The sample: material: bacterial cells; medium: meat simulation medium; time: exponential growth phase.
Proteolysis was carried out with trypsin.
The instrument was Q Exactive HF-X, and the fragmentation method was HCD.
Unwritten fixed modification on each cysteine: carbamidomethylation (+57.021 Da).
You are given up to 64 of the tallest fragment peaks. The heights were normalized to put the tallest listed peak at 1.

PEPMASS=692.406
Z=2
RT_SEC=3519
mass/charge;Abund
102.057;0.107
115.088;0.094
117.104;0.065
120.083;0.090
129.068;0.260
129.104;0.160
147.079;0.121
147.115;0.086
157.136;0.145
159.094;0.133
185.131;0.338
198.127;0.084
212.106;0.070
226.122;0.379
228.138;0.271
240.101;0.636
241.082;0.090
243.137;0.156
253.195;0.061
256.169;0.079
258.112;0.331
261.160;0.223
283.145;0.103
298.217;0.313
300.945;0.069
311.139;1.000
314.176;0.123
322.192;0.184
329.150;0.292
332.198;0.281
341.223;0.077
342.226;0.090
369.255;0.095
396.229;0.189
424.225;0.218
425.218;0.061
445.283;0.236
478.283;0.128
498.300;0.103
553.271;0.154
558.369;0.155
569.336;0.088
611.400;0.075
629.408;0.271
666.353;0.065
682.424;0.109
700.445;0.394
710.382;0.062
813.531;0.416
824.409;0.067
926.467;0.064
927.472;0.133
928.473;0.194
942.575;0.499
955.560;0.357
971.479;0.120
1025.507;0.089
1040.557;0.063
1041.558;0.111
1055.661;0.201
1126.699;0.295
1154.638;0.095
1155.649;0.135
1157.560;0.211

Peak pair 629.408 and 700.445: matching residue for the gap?
The difference is 71.037, which corresponds to alanine (A), residue mass 71.037.

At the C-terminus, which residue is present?
Lysine, written K.

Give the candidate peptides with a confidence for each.
EQALELAALLANK, probability 99%

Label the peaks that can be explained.
147.115 y1 +K, 261.160 y2 +N, 332.198 y3 +A, 445.283 y4 +L, 558.369 y5 +L, 629.408 y6 +A, 700.445 y7 +A, 813.531 y8 +L, 942.575 y9 +E, 1055.661 y10 +L, 1126.699 y11 +A, 258.112 b2 +EQ, 329.150 b3 +A, 129.104 y1-H2O, 240.101 b2-H2O, 241.082 b2-NH3, 311.139 b3-H2O, 424.225 b4-H2O, 553.271 b5-H2O, 666.353 b6-H2O, 102.057 a1, 157.136 int AL-CO, 185.131 int AL, 243.137 int LE, 256.169 int LAA, 298.217 int ALL, 314.176 int ALE, 369.255 int LAAL

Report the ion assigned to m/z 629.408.
m/z 629.408: y6, the last 6 residues (ALLANK), charge 1+.

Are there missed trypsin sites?
None.

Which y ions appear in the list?
y1, y2, y3, y4, y5, y6, y7, y8, y9, y10 and y11.

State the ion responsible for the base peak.
The signal at m/z 311.139 corresponds to b3-H2O, namely the first 3 residues (EQA), charge 1+ after loss of water.